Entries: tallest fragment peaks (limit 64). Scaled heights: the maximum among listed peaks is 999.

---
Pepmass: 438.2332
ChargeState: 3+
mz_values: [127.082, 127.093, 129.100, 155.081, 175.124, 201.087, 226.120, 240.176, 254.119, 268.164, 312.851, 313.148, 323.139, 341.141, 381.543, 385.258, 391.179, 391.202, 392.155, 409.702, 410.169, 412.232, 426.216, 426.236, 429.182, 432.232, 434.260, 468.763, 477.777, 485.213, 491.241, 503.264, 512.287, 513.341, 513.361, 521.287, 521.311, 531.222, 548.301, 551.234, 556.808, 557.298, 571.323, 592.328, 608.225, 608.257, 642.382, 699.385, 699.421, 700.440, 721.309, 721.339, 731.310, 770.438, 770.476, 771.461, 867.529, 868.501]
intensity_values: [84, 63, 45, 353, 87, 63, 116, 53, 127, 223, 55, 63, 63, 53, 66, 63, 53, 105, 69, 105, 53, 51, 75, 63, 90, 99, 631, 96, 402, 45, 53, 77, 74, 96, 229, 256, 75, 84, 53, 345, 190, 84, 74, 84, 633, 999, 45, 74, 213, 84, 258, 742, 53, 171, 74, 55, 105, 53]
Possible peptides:
1. EAASSPAGEPLRK [99%]
PTMs: none; Bonds covered: 9 of 12; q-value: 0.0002; Protein match: NAD-dependent protein deacetylase sirtuin-1 (SIRT1, Q96EB6); Position in protein: 23-35; Taxon: Homo sapiens; Order not fixed by the main ion series: P10-K13
Annotated peaks: 201.087 b(2) | 226.120 int PAG | 313.148 int SPAG | 341.141 b(4)-18 | 432.232 precursor-18^3+ | 434.260 y(8)^2+ | 468.763 y(9)-18^2+ | 477.777 y(9)^2+ | 512.287 y(10)-18^2+ | 513.341 y(4) | 521.287 y(10)^2+ | 548.301 y(11)-17^2+ | 556.808 y(11)^2+ | 592.328 y(12)^2+ | 642.382 y(5) | 699.421 y(6) | 770.438 y(7)

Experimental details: Taxonomy: Homo sapiens. Recorded for this sample: material: induced pluripotent stem cells; strain: 32R1-P32. Digestion: trypsin. MS used: TripleTOF 5600.